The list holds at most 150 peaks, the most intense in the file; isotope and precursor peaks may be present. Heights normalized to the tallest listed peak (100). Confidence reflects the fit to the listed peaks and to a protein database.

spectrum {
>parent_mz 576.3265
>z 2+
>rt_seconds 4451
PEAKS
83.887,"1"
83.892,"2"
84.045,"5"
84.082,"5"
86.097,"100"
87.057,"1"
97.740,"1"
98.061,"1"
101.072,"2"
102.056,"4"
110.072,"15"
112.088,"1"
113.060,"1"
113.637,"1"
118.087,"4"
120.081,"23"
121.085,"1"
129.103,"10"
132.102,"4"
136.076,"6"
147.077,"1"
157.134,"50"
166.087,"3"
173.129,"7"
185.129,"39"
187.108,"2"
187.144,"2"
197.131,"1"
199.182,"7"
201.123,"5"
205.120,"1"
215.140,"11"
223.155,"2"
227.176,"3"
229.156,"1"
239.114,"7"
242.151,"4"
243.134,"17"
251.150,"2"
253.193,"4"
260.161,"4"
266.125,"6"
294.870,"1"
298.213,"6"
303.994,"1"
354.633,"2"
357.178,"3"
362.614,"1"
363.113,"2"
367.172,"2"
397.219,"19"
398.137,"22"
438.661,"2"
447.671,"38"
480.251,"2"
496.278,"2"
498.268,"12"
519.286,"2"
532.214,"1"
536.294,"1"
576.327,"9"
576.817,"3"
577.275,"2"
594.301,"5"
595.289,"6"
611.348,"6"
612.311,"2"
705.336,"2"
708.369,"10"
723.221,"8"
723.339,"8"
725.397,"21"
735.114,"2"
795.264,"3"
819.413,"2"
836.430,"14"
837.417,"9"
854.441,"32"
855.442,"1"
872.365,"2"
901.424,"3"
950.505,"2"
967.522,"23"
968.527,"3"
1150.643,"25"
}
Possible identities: {"ALIENLTHQI": 0.99}
Mods: none
Calculated mass: 1150.6346 Da
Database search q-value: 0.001
Protein: Inositol hexakisphosphate and diphosphoinositol-pentakisphosphate kinase 1 (PPIP5K1, Q6PFW1)
Fragment annotation:
132.102: y1
260.161: y2
397.219: y3
498.268: y4
611.348: y5
725.397: y6
854.441: y7
967.522: y8
185.129: b2
298.213: b3
242.151: y2-H2O
243.134: y2-NH3
708.369: y6-NH3
836.430: y7-H2O
837.417: y7-NH3
950.505: y8-NH3
157.134: a2
576.327: precursor++
187.144: LT-CO internal
197.131: LT-H2O internal
199.182: LI-CO internal
215.140: LT internal
227.176: LI internal
239.114: TH internal
266.125: HQ internal
357.178: IEN internal
367.172: THQ internal
84.045: immonium E-H2O
86.097: immonium L/I
87.057: immonium N
101.072: immonium Q
102.056: immonium E
110.072: immonium H
855.442: y7 isotope
968.527: y8 isotope

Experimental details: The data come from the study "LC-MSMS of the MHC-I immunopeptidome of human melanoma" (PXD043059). Origin (species): Homo sapiens. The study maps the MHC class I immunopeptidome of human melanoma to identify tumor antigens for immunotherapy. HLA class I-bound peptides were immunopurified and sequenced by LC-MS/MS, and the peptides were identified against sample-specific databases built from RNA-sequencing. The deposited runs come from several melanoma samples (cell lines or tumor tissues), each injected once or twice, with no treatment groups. Conditions of this sample: extract: MHC class I immunoprecipitated peptides. No protease step here; the peptides were measured undigested. The measurements were made on orbitrap.